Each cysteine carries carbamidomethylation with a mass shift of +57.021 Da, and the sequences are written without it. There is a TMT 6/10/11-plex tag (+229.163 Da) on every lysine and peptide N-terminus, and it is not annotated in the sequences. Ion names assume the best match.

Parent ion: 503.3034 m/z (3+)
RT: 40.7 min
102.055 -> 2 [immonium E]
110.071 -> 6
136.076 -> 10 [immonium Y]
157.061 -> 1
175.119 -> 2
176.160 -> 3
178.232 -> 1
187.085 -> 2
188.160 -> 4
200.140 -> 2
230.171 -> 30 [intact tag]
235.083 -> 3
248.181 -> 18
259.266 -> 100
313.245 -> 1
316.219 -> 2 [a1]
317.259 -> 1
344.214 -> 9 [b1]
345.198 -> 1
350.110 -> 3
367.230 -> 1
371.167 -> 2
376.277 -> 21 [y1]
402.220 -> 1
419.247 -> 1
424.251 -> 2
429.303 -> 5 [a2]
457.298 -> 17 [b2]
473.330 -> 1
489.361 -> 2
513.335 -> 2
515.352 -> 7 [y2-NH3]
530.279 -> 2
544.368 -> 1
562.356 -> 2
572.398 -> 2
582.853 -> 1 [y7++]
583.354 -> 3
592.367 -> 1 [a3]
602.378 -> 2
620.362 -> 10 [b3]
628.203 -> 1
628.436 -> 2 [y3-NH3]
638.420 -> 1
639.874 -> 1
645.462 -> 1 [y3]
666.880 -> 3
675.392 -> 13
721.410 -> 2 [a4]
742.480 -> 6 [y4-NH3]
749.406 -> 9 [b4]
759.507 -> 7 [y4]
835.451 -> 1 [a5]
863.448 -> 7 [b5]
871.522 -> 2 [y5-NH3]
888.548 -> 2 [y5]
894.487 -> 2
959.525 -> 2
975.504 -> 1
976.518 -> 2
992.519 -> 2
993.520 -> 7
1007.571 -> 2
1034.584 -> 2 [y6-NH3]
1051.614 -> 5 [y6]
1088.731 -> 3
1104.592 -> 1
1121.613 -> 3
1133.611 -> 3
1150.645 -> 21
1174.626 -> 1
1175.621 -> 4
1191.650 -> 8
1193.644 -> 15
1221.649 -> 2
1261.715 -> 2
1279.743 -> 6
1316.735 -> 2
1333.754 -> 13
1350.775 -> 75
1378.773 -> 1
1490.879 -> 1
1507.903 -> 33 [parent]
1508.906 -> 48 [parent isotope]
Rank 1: NIYENIRK [0.99]
Precursor mass error: -2.7 ppm
Share of listed intensity explained: 40%
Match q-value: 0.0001

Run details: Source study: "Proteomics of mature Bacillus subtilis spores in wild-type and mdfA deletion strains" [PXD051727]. Derived from Bacillus subtilis PY79. Experimental condition: strain: PY79; material: mature spores; extract: high pH reversed-phase peptide fraction; fraction: 5. Digestion was done with trypsin. The mass spectrometer was Orbitrap Fusion.